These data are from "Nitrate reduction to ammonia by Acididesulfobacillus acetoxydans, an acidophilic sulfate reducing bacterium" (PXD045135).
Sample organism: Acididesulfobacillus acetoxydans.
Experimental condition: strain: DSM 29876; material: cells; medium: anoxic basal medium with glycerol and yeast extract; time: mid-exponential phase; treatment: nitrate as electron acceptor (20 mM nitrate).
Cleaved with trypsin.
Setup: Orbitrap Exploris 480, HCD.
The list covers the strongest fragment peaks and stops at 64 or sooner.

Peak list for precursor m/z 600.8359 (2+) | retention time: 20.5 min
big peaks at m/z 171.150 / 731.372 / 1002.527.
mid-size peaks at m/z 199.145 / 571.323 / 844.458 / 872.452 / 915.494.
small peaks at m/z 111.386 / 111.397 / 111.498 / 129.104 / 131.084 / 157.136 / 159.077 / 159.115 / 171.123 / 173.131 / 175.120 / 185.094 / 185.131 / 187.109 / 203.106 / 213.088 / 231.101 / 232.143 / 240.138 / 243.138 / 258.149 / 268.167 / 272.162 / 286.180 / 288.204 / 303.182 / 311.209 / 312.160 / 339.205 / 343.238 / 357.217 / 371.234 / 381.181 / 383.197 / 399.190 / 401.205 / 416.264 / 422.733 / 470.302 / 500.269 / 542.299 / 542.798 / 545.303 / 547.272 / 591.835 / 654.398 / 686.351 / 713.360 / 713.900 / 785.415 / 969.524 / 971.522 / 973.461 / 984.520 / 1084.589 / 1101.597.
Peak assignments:
y1 175.120
y2 303.182
y3 416.264
y4 545.303
y6 731.372
y7 844.458
y7++ 422.733
y8 915.494
y9 1002.527
y10 1101.597
b2 199.145
b3 286.180
b4 357.217
b5 470.302
b8 785.415
y6-H2O 713.360
y9-H2O 984.520
y10-H2O++ 542.299
b3-H2O 268.167
b4-H2O 339.205
a2 171.150
precursor-H2O++ 591.835
internal SA-CO 131.084
internal AL-CO 157.136
internal SA 159.077
internal VS-CO 159.115
internal AL 185.131
internal VS 187.109
internal VSA-H2O 240.138
internal LE 243.138
internal VSA 258.149
internal SAL 272.162
internal VSAL 371.234
internal SALE 401.205
Rank 1: VVSALEGELQR
Chance of being right: 99%
Modifications: none; Calculated mass: 1199.6510 Da; Precursor mass error: +5.2 ppm; Matched intensity: 82%; Source protein: NADH:ubiquinone reductase (H+-translocating) (DEACI_0615, A0A8S0WF70); Location: 81-91; Species: Acididesulfobacillus acetoxydans
Further peaks fit a co-eluting peptide: ETVSVDPADLR (2+, m/z 601.31): b2 231.101, y2 288.204, y5 571.323, y6 686.351, y8 872.452, y9 971.522